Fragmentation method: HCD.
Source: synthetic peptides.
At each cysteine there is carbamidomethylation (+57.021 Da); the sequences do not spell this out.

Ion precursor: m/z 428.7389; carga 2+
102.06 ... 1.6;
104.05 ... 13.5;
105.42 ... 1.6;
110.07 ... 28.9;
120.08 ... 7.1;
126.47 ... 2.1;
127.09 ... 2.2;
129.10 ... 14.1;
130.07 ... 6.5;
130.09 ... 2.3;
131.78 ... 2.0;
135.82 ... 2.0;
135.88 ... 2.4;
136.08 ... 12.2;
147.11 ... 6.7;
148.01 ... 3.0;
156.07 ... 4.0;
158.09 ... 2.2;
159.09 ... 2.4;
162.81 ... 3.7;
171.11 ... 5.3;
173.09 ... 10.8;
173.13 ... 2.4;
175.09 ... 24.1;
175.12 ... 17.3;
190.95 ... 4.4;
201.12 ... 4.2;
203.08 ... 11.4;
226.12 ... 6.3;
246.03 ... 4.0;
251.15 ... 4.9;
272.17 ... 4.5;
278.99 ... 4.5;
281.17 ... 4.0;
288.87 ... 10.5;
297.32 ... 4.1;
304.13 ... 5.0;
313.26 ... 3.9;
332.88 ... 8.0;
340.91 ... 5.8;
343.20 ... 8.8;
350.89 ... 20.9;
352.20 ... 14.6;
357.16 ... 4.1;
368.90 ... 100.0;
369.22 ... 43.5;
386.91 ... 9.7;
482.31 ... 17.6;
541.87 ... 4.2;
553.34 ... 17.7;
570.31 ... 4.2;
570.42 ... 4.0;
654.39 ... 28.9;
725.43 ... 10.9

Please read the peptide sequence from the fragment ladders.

The precursor appears at m/z 428.7389 with charge 2+; its neutral mass is 855.463 Da.

The y series is read from the C-terminus and starts from water plus a proton (19.018):
y1 175.12: +156.10 = R
y2 272.17: +97.05 = P
y3 369.22: +97.05 = P
y4 482.31: +113.09 = L/I
y5 553.34: +71.03 = A
y6 654.39: +101.05 = T
y7 725.43: +71.04 = A
Subtracting the last y ion from MH+: 131.04 = M

b-ion series, N-terminus onward, starting at 1.007 (a proton):
b2 203.08: +202.07 = tentatively A + M, or D + S, order unknown
b3 304.13: +101.05 = T

Calculated mass 855.464 Da; matched peptide MATALPPR. Telling L from I takes more than these masses.

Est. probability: 0.99
Ion assignments: 104.05: imm. M, 158.09: y1-NH3, 175.09: a2, 175.12: y1, 203.08: b2, 272.17: y2, 304.13: b3, 352.20: y3-NH3, 357.16: b4-H2O, 369.22: y3, 482.31: y4, 553.34: y5, 654.39: y6, 725.43: y7